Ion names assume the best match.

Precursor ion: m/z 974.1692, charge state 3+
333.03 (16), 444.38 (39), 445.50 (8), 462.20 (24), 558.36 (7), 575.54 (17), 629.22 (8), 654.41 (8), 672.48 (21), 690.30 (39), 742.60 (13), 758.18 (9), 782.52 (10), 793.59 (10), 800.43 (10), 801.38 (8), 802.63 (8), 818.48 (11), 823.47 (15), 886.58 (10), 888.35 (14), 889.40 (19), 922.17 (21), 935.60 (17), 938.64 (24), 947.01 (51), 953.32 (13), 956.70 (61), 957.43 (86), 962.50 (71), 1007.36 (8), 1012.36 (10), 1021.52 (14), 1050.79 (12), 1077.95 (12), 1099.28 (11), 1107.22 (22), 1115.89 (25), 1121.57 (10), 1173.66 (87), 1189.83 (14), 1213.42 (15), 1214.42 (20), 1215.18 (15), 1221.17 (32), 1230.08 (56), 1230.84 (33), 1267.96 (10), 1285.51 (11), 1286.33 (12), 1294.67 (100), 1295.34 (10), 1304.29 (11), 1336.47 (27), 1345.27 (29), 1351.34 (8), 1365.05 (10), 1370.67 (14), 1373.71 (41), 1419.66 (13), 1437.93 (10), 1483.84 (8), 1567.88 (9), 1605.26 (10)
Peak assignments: 333.03 is y3, 462.20 is y4, 690.30 is y6, 818.48 is y7, 1336.47 is y11, 1012.36 is b9, 1370.67 is b13, 1483.84 is b14, 742.60 is b14++, 922.17 is b17++, 1115.89 is b20++, 1173.66 is b21++, 1230.08 is b22++, 1294.67 is b23++, 1345.27 is b24++, 1373.71 is b25++, 558.36 is y5-NH3, 800.43 is y7-H2O, 1419.66 is y12-H2O, 823.47 is y14-H2O++, 1107.22 is b20-H2O++, 1221.17 is b22-H2O++, 629.22 is b12++ or a6
Peptide: RQITASELLSSAIITEEM(+15.99)LQDLETGR
Certainty: very high
Monoisotopic mass: 2919.4859 Da; Share of listed intensity explained: 45%; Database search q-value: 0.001; Organism: Homo sapiens; Neutral mass: 2919.486 Da; Order not fixed by the main ion series: R1-L9, S10-I13, M18-L19

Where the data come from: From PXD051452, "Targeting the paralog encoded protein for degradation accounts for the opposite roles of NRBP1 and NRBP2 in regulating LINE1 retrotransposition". organism=Homo sapiens. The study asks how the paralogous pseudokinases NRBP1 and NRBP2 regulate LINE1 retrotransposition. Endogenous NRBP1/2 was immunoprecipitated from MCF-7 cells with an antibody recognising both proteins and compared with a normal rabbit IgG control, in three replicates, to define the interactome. The sample: strain: MCF-7; material: cells; extract: immunoprecipitate, in-gel trypsin digest. The protein sample was treated with trypsin for digestion. Fragment m/z values are accurate only to about 0.5.